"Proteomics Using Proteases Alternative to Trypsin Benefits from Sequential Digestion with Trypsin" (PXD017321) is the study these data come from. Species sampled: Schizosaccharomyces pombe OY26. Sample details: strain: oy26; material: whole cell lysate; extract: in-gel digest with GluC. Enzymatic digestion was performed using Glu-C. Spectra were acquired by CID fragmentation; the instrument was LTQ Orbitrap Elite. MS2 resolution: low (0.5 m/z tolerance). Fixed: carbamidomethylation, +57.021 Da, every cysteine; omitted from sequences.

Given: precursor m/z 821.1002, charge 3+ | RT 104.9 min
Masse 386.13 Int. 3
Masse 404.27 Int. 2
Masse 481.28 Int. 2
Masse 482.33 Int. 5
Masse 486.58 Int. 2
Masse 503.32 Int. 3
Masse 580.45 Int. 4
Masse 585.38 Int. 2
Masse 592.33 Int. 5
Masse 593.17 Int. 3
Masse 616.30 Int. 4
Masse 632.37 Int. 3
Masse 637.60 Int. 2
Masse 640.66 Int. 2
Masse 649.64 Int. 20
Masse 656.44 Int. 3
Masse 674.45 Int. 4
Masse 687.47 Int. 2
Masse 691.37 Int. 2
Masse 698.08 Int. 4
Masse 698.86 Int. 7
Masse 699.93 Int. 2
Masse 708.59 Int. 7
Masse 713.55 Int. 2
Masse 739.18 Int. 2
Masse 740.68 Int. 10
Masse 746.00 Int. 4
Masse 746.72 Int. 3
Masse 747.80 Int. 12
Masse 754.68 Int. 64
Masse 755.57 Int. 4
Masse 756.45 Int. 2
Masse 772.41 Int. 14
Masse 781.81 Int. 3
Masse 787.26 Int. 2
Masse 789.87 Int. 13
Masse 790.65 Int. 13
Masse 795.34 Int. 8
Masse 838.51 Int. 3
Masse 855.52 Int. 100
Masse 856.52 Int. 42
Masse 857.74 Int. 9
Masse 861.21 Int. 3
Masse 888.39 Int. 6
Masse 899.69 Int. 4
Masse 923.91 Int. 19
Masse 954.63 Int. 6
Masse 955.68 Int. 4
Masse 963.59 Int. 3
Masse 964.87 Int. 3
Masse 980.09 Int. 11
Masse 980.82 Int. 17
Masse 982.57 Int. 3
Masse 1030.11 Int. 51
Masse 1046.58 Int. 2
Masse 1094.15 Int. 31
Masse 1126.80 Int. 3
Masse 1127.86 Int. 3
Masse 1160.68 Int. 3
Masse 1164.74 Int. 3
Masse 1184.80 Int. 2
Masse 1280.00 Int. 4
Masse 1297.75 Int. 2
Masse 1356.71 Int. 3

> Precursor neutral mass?
The expression (m/z − 1.00728) × 3 evaluates to 2460.279 Da.

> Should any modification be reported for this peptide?
No, none.

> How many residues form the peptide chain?
Its length is 22 residues.

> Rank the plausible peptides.
HLDDNRVLGYNPLVPAALVQQE
Est. probability: 99%

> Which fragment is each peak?
386.13 y_3-H2O, 404.27 y_3, 481.28 b_4, 503.32 y_4, 616.30 y_5, 649.64 b_11^2, 687.47 y_6, 698.08 b_12^2, 754.68 b_13^2, 772.41 b_21^3, 795.34 b_14-H2O^2 or b_14-NH3^2, 855.52 y_8, 856.52 y_8 iso1, 923.91 b_17^2, 954.63 y_9, 955.68 y_9 iso1, 963.59 b_8, 980.09 b_18^2, 1164.74 y_11, 1297.75 b_11

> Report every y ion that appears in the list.
y3, y4, y5, y6, y8, y9 and y11.

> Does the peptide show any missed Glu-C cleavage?
None present.

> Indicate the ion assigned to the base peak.
Peak at m/z 855.52, assigned y_8: the last 8 residues (PAALVQQE), charge 1+.

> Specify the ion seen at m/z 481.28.
m/z 481.28 is assigned as b_4, that is, the first 4 residues (HLDD), charge 1+.